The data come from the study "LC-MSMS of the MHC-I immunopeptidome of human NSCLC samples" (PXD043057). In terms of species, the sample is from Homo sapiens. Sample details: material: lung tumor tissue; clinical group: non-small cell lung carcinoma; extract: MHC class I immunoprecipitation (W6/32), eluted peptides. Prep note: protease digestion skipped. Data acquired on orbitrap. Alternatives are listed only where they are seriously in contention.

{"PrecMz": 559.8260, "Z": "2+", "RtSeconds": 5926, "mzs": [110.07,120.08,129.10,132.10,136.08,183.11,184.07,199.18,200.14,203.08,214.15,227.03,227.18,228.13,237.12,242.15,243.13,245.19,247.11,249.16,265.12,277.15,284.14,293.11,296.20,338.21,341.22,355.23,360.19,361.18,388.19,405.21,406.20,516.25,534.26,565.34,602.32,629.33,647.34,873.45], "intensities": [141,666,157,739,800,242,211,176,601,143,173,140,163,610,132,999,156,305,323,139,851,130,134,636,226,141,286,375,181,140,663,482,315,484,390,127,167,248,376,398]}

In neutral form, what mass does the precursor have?
1117.637 Da, which is the difference m/z − 1.00728 multiplied by 2.

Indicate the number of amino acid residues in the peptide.
9 amino acid residues.

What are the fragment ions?
132.10 y1 +L
245.19 y2 +L
293.11 b2 +EY
406.20 b3 +L
534.26 b4 +Q
647.34 b5 +L
227.18 y2-H2O
341.22 y3-H2O
388.19 b3-H2O
516.25 b4-H2O
629.33 b5-H2O
265.12 a2
200.14 LN-CO internal
214.15 LQ-CO internal
228.13 LN internal
242.15 LQ internal
249.16 YL-CO internal
277.15 YL internal
355.23 LQL internal
405.21 YLQ internal
136.08 imm Y

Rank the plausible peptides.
{"EYLQLLNLL": 0.99}